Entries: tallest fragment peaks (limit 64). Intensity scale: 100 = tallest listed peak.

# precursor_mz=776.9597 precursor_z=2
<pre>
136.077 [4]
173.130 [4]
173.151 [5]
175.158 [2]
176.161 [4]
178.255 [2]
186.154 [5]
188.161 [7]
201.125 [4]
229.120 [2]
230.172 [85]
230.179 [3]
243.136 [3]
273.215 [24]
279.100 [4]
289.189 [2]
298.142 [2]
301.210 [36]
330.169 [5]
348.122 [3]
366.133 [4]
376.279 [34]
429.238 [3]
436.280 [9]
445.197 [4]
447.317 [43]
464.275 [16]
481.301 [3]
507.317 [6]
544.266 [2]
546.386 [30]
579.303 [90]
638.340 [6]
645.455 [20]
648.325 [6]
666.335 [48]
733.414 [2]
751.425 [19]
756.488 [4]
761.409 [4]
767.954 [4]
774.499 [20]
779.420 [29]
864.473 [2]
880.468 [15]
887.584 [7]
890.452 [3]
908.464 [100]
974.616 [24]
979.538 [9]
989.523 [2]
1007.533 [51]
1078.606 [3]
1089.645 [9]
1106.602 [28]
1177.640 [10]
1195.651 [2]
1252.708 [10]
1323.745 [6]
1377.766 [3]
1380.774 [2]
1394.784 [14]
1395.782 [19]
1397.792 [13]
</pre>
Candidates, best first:
1. [TMT6plex]-AYDSIEVVAK[TMT6plex] - near certain, 99%
Modifications: a TMT 6/10/11-plex tag on the N-terminus and a TMT 6/10/11-plex tag on K10; Calculated mass: 1551.8914 Da; Mass error: +8.7 ppm; Backbone bonds with an ion: 9 of 9; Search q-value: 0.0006; From protein: Putative cell wall binding repeat 2-containing protein (Dhaf_4483, B8FWI6); Residues: 961-970; Termini: one end was not made by the enzyme
Explained peaks:
136.08 → Y immonium
173.13 → int(SI-CO)
201.13 → int(SI)
229.12 → int(EV)
230.17 → cleaved tag
243.14 → int(IE)
273.22 → a1
279.10 → int(YD)
301.21 → b1
330.17 → int(SIE)
348.12 → int(YDS-H2O)
366.13 → int(YDS)
376.28 → y1
429.24 → int(SIEV)
436.28 → a2
445.20 → int(DSIE)
447.32 → y2
464.28 → b2
546.39 → y3
579.30 → b3
638.34 → a4
645.46 → y4
648.33 → b4-H2O
666.34 → b4
751.43 → a5
756.49 → y5-H2O
761.41 → b5-H2O
767.95 → parent-H2O 2+
774.50 → y5
779.42 → b5
880.47 → a6
887.58 → y6
890.45 → b6-H2O
908.46 → b6
974.62 → y7
979.54 → a7
989.52 → b7-H2O
1007.53 → b7
1078.61 → a8
1089.65 → y8
1106.60 → b8
1177.64 → b9
1252.71 → y9

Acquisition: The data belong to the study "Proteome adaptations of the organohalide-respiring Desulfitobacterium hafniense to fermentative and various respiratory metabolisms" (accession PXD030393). The specimen is from Desulfitobacterium hafniense DCB-2. Sample details: strain: DCB-2; material: cells; extract: OFF-Gel peptide fraction; fraction: 01. Cleaved with trypsin. Instrument: Orbitrap Fusion Lumos, HCD.